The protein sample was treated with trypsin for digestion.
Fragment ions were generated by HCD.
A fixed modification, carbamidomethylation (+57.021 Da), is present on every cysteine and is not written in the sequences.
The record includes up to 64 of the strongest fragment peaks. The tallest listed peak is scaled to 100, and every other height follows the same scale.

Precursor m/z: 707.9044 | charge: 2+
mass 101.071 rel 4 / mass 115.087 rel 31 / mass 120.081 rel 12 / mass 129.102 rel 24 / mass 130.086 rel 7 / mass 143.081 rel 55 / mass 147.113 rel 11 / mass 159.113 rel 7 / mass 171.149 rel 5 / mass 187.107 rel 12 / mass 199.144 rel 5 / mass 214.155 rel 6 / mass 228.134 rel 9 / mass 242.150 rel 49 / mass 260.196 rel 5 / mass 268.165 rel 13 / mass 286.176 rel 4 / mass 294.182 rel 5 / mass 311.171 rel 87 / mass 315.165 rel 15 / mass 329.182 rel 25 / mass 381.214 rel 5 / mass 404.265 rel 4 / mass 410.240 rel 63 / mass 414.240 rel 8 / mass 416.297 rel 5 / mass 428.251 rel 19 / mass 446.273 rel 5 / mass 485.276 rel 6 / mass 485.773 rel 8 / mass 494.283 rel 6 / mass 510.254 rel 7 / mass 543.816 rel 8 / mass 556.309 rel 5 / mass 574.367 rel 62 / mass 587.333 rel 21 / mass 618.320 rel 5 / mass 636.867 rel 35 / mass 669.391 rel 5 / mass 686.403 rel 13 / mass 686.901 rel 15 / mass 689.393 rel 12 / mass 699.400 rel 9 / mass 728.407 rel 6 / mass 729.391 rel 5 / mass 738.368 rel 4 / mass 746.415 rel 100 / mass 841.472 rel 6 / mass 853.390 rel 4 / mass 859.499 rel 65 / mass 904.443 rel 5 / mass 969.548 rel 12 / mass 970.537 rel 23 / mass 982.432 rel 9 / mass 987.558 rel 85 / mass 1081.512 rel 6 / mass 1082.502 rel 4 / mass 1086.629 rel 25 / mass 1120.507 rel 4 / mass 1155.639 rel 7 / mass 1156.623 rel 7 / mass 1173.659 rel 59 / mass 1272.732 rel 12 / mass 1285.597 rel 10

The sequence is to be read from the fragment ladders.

The precursor, m/z 707.9044 with charge state 2+, has neutral mass 1413.794 Da.

y series, C-terminal end first, starting from the mass of water plus a proton (19.018):
y1 147.113: +128.095 = K
y2 260.196: +113.083 = L/I
y3 416.297: +156.101 = R
y5 574.367: +158.070 = a gap, perhaps A + S, or G + T
y6 689.393: +115.026 = D
y7 746.415: +57.022 = G
y8 859.499: +113.084 = L/I
y9 987.558: +128.059 = Q
y10 1086.629: +99.071 = V
y11 1173.659: +87.030 = S
y12 1272.732: +99.073 = V
From the end of the y ladder to the whole peptide (MH+): 142.07 = maybe A + A

b series read N-terminus first; origin at a proton (1.007):
b 143.081: +142.074 = maybe A + A
b 242.150: +99.069 = V
b 329.182: +87.032 = S
b 428.251: +99.069 = V
b 556.309: +128.058 = Q
b 669.391: +113.082 = L/I

What the steps support is (142.074 Da)VSVQLGD(158.070 Da)RLK; they leave the rest open. Read L as L or I.

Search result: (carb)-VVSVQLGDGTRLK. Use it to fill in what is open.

142.074 = (carb)-V (calculated 142.074)
158.070 = GT (calculated 158.069)
Its calculated mass is 1413.794 Da, and the precursor gives 1413.794.

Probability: 99%
Ion assignments:
y7 746.415
b3-H2O 311.171
y9 987.558
y8 859.499
b4-H2O 410.240
y5 574.367
y11 1173.659
b1 143.081
b2 242.150
y12++ 636.867
a1 115.087
b3 329.182
y10 1086.629
y1-H2O 129.102
y9-NH3 970.537
y11++ 587.333
b4 428.251
SVQ internal 315.165
VSV-H2O internal 268.165
VS internal 187.107
y12 1272.732
y9-H2O 969.548
y6 689.393
y1 147.113
VQ internal 228.134
y10++ 543.816
y9-NH3++ 485.773
y1-NH3 130.086
y11-NH3 1156.623
y11-H2O 1155.639
VS-CO internal 159.113
y7-H2O 728.407
a2 214.155
y9-H2O++ 485.276
y9++ 494.283
y3 416.297
b6 669.391
y2 260.196
b5 556.309
y7-NH3 729.391
Imm-Q 101.071
VSV internal 286.176
Likely also present: KGFVEDLDESFK/2 at m/z 707.35, with y2 294.182, y3 381.214, y4 510.254, y6 738.368, y7 853.390, b8 904.443, y8 982.432, y9 1081.512, y11 1285.597